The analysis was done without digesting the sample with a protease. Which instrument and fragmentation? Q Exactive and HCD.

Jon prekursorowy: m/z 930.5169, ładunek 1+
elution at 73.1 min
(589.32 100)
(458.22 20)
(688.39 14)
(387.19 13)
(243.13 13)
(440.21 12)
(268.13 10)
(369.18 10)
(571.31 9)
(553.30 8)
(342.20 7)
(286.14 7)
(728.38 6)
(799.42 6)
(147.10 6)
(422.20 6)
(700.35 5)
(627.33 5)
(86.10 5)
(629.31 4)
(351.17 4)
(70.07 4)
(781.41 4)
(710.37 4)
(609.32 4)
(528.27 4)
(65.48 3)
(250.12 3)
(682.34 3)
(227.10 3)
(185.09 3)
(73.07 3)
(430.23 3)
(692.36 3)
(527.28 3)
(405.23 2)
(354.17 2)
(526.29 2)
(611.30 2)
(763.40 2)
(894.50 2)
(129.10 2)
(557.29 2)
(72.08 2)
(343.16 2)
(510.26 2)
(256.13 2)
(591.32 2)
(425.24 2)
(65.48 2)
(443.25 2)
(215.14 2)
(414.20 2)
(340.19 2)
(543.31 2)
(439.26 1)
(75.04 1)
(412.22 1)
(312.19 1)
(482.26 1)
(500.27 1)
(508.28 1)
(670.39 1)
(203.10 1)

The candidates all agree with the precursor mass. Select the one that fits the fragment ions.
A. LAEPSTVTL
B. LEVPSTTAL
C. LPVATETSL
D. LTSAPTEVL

Select B (LEVPSTTAL). Matching the b and y ions to the spectrum gives 1 for A, 10 for B, 1 for C and 4 for D.

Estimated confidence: 0.99
Annotated peaks: y6 = 589.32 | internal PSTTA = 458.22 | y7 = 688.39 | internal PSTT = 387.19 | b2 = 243.13 | internal PST-H2O = 268.13 | y6-H2O = 571.31 | b3 = 342.20 | internal PST = 286.14 | b7 = 728.38 | b8 = 799.42 | b6 = 627.33 | immonium L/I = 86.10 | immonium P = 70.07 | b8-H2O = 781.41 | b7-H2O = 710.37 | b6-H2O = 609.32 | internal PS = 185.09 | y4 = 405.23 | b5 = 526.29 | immonium V = 72.08 | a2 = 215.14 | b4 = 439.26 | b5-H2O = 508.28 | internal TT = 203.10